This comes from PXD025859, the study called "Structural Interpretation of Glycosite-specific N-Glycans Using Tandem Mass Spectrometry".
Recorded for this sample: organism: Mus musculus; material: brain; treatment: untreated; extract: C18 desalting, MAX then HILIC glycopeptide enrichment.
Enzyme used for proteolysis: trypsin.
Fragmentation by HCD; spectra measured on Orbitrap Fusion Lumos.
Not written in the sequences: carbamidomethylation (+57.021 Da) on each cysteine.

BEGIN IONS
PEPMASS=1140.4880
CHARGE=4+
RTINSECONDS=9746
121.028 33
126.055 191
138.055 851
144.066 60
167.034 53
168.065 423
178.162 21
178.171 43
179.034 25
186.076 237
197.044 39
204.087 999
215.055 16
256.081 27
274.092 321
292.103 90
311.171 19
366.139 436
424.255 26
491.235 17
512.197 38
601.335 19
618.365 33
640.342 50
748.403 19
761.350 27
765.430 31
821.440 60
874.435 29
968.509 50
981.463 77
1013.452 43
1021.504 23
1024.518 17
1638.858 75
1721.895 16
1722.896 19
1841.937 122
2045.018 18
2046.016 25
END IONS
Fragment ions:
y5 618.365
y6 765.430
b7 761.350
b8 874.435
b9 1021.504
y5-NH3 601.335
y6-NH3 748.403
HexNAc fragment oxonium 138.055
HexNAc fragment oxonium 144.066
HexNAc-2H2O oxonium 168.065
HexNAc-H2O oxonium 186.076
HexNAc oxonium 204.087
NeuAc-H2O oxonium 274.092
NeuAc oxonium 292.103
HexHexNAc oxonium 366.139
HexHexNAcFuc oxonium 512.197
Y0 1638.858
Y1 1841.937
Y2 2045.018
Y2 M+1 2046.016
Potential peptides: {"MTQESALIFPFLN(+2919.04)K via the M+1 peak": "fairly high"}
Chemical formula: C188H301N25O101S
Calculated mass: 4556.8906 Da
Explained intensity: 82%
Backbone bonds with an ion: 3 of 13
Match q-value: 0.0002
Observed mass: 4557.923 Da (M+1 peak)
Order not shown by the fragments: M1-L7, P10-K14